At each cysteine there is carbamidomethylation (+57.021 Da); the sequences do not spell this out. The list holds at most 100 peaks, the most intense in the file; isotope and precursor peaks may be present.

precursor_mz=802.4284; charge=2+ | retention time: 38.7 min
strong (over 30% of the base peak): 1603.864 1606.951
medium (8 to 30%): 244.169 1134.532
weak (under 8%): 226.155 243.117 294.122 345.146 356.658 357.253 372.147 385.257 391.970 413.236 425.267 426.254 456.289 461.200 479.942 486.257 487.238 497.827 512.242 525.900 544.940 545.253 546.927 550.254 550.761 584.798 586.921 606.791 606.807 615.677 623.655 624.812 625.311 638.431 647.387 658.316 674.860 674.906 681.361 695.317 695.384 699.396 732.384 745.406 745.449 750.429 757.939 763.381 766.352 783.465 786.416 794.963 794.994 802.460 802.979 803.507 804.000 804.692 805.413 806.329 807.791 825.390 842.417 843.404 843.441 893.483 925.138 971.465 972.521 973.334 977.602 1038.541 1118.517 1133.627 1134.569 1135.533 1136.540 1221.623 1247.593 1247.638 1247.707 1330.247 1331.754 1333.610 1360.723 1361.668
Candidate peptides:
#1 NQESNRLEYLIPK (highly likely, 90%)
Modified residues: none | Molecular formula: C70H114N20O23 | Explained intensity: 35% | Cleavages seen: 7 of 12 | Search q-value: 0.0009
What each peak is: 1603.864 is parent; 1134.532 is b9; 244.169 is y2; 971.465 is b8; 1360.723 is b11; 745.406 is y12++; 1247.593 is b10; 357.253 is y3; 226.155 is y2-H2O; 356.658 is b6-NH3++; 372.147 is b3; 825.390 is b7-NH3; 842.417 is b7; 1135.533 is b9 iso1

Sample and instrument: Organism: Arabidopsis thaliana. Seedling proteins extracted in sucrose/Tris buffer, anti-GFP magnetic bead immunoprecipitation, DTT reduction, iodoacetamide alkylation, trypsin digestion; Easy-nLC 1200 coupled to timsTOF Pro LC-MS/MS. Experimental condition: material: seedlings; time: 10 days; extract: anti-GFP immunoprecipitation. Digestion of the proteins employed trypsin. The instrument was timsTOF Pro, and the fragmentation method was CID.